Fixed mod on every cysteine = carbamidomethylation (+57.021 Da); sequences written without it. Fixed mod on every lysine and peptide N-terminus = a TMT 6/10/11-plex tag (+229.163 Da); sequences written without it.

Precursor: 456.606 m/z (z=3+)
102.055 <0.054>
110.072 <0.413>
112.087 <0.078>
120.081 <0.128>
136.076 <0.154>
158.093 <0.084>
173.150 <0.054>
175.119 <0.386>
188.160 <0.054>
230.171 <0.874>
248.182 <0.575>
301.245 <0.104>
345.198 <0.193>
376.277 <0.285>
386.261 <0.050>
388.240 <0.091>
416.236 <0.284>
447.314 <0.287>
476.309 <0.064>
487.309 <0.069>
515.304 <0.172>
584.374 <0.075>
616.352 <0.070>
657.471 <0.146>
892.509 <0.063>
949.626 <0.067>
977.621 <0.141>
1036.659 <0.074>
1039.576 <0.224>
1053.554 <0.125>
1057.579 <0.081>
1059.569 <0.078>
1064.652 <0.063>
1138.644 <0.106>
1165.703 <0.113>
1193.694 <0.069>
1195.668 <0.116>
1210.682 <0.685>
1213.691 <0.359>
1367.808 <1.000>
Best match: VFSGKSER
P(correct): 0.99
PTMs: only the fixed ones; Calculated monoisotopic mass: 1366.7974 Da; Explained intensity: 44%; Backbone bonds with an ion: 5 of 7; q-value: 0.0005; Source protein: Heterogeneous nuclear ribonucleoprotein L (HNRNPL, P14866)
Peak assignments: 102.055 [imm E]; 112.087 [imm R-NH3]; 120.081 [imm F]; 158.093 [y1-NH3]; 175.119 [y1]; 230.171 [tag ion]; 301.245 [a1]; 476.309 [b2]; 892.509 [y6]; 949.626 [a5]; 977.621 [b5]; 1036.659 [a6]; 1039.576 [y7]; 1064.652 [b6]; 1165.703 [a7]; 1193.694 [b7]; 1367.808 [p]

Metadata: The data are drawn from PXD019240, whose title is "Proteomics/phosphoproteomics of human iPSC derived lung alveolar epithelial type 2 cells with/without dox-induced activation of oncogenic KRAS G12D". The origin of the sample is Homo sapiens. Conditions of this sample: strain: iPSC line with NKX2-1 GFP and SFTPC tdTomato reporters; material: iPSC-derived alveolar epithelial type 2 cells; genotype: doxycycline-inducible KRAS G12D in AAVS1; extract: whole proteome; tmt mix: doxycycline vs vehicle. Enzymatic digestion was performed using trypsin. What were the spectra measured on? Q Exactive HF-X. The software merged each recognised isotope cluster into one peak at charge 1.